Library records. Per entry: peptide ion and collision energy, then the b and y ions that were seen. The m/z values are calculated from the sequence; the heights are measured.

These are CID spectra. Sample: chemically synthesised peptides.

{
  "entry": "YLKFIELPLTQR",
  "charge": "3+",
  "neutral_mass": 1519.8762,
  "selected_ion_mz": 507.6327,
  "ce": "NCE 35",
  "m_z": [277.155, 303.178, 307.685, 333.205, 364.227, 397.726, 404.225, 405.250, 428.748, 454.268, 485.290, 517.309, 559.336, 609.860, 614.362, 622.872, 665.402, 727.446, 794.445, 907.529],
  "I": [30, 30, 1000, 10, 110, 50, 170, 50, 20, 350, 50, 100, 100, 40, 630, 40, 20, 20, 180, 390],
  "assignment": ["b2", "y2", "y5^2", "b5^2", "y6^2", "b6^2", "y3", "b3", "y7^2", "b7^2", "y8^2", "y4", "b9^2", "b10^2", "y5", "y10^2", "b5", "y6", "b6", "b7"]
}

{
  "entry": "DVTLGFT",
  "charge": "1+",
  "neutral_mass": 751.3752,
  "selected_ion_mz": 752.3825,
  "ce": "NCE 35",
  "m_z": [316.150, 429.234, 437.239, 486.256, 538.287, 633.324, 637.356],
  "I": [50, 60, 70, 150, 180, 1000, 40],
  "assignment": ["b3", "b4", "y4", "b5", "y5", "b6", "y6"]
}

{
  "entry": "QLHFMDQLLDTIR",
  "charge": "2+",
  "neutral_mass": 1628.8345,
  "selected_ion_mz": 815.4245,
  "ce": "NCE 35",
  "m_z": [288.203, 379.209, 389.251, 504.278, 526.277, 617.362, 626.324, 657.318, 671.827, 694.853, 730.446, 751.395, 772.345, 858.504, 900.403, 973.531, 1013.487, 1104.572, 1126.571, 1241.598, 1251.640, 1388.699, 1455.730],
  "I": [10, 50, 180, 150, 30, 90, 20, 40, 10, 1000, 70, 50, 100, 230, 20, 200, 30, 300, 50, 60, 280, 130, 10],
  "assignment": ["y2", "b3", "y3", "y4", "b4", "y5", "y10^2", "b5", "b11^2", "y11^2", "y6", "y12^2", "b6", "y7", "b7", "y8", "b8", "y9", "b9", "b10", "y10", "y11", "b12"]
}

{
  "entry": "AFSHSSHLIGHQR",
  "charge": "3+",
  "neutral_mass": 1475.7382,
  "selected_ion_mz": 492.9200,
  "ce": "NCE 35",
  "m_z": [175.119, 219.113, 220.622, 249.133, 303.178, 306.145, 362.217, 377.667, 430.746, 434.209, 440.236, 443.204, 474.262, 497.258, 517.778, 519.262, 530.236, 586.308, 587.791, 610.342, 617.268, 629.824, 651.821, 703.358, 723.426, 754.327, 867.411],
  "I": [30, 60, 30, 20, 60, 80, 140, 160, 40, 460, 200, 30, 100, 200, 230, 80, 30, 230, 50, 390, 20, 1000, 30, 40, 80, 120, 50],
  "assignment": ["y1", "b2", "y3^2", "y4^2", "y2", "b3", "y6^2", "b7^2", "y7^2", "b8^2", "y3", "b4", "y8^2", "y4", "y9^2", "b10^2", "b5", "y10^2", "b11^2", "y5", "b6", "y11^2", "b12^2", "y12^2", "y6", "b7", "b8"]
}

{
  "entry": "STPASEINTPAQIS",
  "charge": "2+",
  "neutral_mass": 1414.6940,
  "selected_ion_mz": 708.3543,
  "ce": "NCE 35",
  "m_z": [357.177, 444.209, 515.282, 573.251, 616.330, 686.336, 730.373, 800.378, 843.457, 901.426, 972.500, 1059.532, 1069.516, 1197.575],
  "I": [74, 37, 1000, 296, 370, 445, 370, 296, 482, 815, 74, 148, 74, 296],
  "assignment": ["b4", "b5", "y5", "b6", "y6", "b7", "y7", "b8", "y8", "b9", "y9", "y10", "b11", "b12"]
}

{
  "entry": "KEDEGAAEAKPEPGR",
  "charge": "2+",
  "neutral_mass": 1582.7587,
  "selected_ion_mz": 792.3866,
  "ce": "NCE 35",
  "m_z": [258.145, 329.193, 373.172, 502.214, 513.272, 541.783, 555.289, 606.304, 630.273, 663.818, 683.383, 701.310, 728.339, 754.421, 830.353, 883.463, 901.390, 954.500, 1025.537, 1029.485, 1082.559, 1126.537, 1211.601, 1255.580, 1326.628, 1409.654, 1455.671],
  "I": [20, 750, 100, 50, 30, 90, 1000, 100, 170, 210, 410, 60, 140, 460, 330, 290, 180, 290, 120, 540, 310, 40, 270, 440, 30, 20, 40],
  "assignment": ["b2", "y3", "b3", "b4", "y10^2", "y11^2", "y5", "y12^2", "b6", "y13^2", "y6", "b7", "y14^2", "y7", "b8", "y8", "b9", "y9", "y10", "b10", "y11", "b11", "y12", "b12", "y13", "b14", "y14"]
}

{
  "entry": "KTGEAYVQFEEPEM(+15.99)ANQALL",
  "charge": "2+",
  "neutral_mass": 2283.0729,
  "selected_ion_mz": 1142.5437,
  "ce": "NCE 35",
  "m_z": [416.214, 444.282, 487.251, 558.325, 629.362, 650.314, 749.383, 776.397, 828.367, 863.885, 877.441, 905.440, 920.907, 984.936, 1002.492, 1020.454, 1024.510, 1076.996, 1131.535, 1153.552, 1260.578, 1282.595, 1379.648, 1407.646, 1508.690, 1535.705, 1634.773, 1655.726, 1726.763, 1797.836, 1840.806, 1868.874],
  "I": [10, 10, 50, 20, 10, 120, 340, 30, 10, 20, 320, 10, 40, 140, 810, 470, 240, 640, 70, 200, 110, 1000, 20, 190, 60, 160, 50, 60, 60, 20, 40, 10],
  "assignment": ["b4", "y4", "b5", "y5", "y6", "b6", "b7", "y7", "b14^2", "b15^2", "b8", "y8", "b16^2", "b17^2", "y9", "b18^2", "b9", "b19^2", "y10", "b10", "y11", "b11", "b12", "y12", "b13", "y13", "y14", "b14", "b15", "y15", "b16", "y16"]
}

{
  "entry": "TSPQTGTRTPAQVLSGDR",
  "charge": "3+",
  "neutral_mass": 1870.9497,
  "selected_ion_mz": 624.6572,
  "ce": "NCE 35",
  "m_z": [434.199, 471.754, 547.283, 600.328, 613.810, 646.352, 650.852, 663.344, 679.363, 719.886, 729.887, 763.402, 793.916, 842.442],
  "I": [182, 91, 182, 91, 91, 91, 182, 364, 454, 182, 454, 182, 91, 1000],
  "assignment": ["y4", "y9^2", "y5", "y11^2", "b12^2", "y6", "y12^2", "b13^2", "y13^2", "b14^2", "y14^2", "b15^2", "y15^2", "y16^2"]
}

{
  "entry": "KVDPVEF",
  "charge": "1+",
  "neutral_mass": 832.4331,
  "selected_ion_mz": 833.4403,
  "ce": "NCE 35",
  "m_z": [295.129, 343.198, 394.197, 440.250, 491.250, 539.319, 606.277, 668.361, 705.345],
  "I": [70, 330, 20, 10, 1000, 230, 260, 740, 40],
  "assignment": ["y2", "b3", "y3", "b4", "y4", "b5", "y5", "b6", "y6"]
}

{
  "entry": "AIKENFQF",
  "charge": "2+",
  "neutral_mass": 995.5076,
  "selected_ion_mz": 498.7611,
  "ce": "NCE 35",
  "m_z": [166.086, 185.128, 294.145, 313.223, 352.192, 406.701, 416.222, 441.213, 442.266, 463.243, 555.256, 556.309, 684.299, 703.377, 812.394, 831.436],
  "I": [390, 170, 140, 100, 50, 20, 1000, 90, 120, 50, 40, 110, 120, 290, 670, 770],
  "assignment": ["y1", "b2", "y2", "b3", "b6^2", "y6^2", "b7^2", "y3", "b4", "y7^2", "y4", "b5", "y5", "b6", "y6", "b7"]
}

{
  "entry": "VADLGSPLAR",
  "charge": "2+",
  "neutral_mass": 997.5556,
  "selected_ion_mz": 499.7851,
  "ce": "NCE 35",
  "m_z": [171.113, 175.119, 246.156, 286.140, 357.219, 359.240, 399.224, 414.732, 450.251, 456.245, 543.277, 600.346, 713.430, 753.414, 824.451, 828.457, 899.495],
  "I": [100, 40, 20, 340, 20, 20, 320, 80, 30, 470, 370, 1000, 160, 10, 20, 370, 30],
  "assignment": ["b2", "y1", "y2", "b3", "y7^2", "y3", "b4", "y8^2", "y9^2", "b5", "b6", "y6", "y7", "b8", "b9", "y8", "y9"]
}

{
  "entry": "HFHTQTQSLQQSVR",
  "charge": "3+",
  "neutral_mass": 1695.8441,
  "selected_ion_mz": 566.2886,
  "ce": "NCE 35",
  "m_z": [175.119, 211.600, 262.124, 274.187, 285.135, 309.172, 326.154, 361.219, 365.714, 376.677, 409.230, 422.194, 440.707, 473.259, 484.223, 489.278, 523.241, 523.783, 540.765, 587.812, 604.794, 617.337, 638.336, 651.300, 668.823, 706.866, 712.339, 730.421, 752.347, 761.873, 780.400, 817.453, 880.406, 945.511, 967.438, 1046.559, 1080.522],
  "I": [75, 25, 38, 50, 62, 62, 188, 238, 62, 175, 62, 100, 513, 88, 575, 550, 162, 225, 387, 12, 425, 1000, 62, 188, 312, 50, 112, 337, 175, 88, 100, 800, 75, 137, 62, 125, 38],
  "assignment": ["y1", "b3^2", "b4^2", "y2", "b2", "y5^2", "b5^2", "y3", "y6^2", "b6^2", "y7^2", "b3", "b7^2", "y8^2", "b8^2", "y4", "b4", "y9^2", "b9^2", "y10^2", "b10^2", "y5", "y11^2", "b5", "b11^2", "y12^2", "b12^2", "y6", "b6", "b13^2", "y13^2", "y7", "b7", "y8", "b8", "y9", "b9"]
}